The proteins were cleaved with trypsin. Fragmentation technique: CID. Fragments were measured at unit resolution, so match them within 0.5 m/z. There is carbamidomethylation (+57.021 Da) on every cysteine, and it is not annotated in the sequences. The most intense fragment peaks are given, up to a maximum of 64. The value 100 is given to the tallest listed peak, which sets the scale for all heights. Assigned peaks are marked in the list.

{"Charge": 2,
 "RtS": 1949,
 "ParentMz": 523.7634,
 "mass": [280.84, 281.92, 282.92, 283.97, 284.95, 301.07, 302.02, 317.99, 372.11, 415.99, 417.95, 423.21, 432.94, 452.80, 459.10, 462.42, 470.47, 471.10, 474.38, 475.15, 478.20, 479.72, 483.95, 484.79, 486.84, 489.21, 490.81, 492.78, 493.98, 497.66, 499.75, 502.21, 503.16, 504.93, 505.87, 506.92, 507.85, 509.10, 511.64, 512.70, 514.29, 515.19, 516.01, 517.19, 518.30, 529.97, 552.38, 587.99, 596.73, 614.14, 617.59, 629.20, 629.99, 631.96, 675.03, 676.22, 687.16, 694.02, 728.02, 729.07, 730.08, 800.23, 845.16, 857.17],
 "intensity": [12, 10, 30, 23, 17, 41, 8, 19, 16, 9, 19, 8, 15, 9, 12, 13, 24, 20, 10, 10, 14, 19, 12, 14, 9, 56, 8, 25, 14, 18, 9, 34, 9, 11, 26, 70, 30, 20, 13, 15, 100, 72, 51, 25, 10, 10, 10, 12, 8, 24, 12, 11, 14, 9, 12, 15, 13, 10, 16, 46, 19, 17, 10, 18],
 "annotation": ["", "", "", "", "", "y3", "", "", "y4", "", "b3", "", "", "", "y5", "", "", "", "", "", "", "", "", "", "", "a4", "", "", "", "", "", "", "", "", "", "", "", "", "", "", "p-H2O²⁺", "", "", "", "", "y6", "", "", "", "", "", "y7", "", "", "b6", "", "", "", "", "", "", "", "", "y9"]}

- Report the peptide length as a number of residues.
  Residues: 10.

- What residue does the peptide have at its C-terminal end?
  K, lysine.

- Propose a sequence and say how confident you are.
  [+42.0106]-M[+15.9949]EVVASAPGK
How sure: near certain
Next best: none found

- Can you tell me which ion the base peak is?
  The signal at m/z 514.29 corresponds to p-H2O²⁺, namely the whole peptide after loss of water.

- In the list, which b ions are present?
  b3 and b6.

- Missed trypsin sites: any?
  No site was missed.

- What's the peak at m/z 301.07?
  m/z 301.07, ion y3, the last 3 residues (PGK), charge 1+.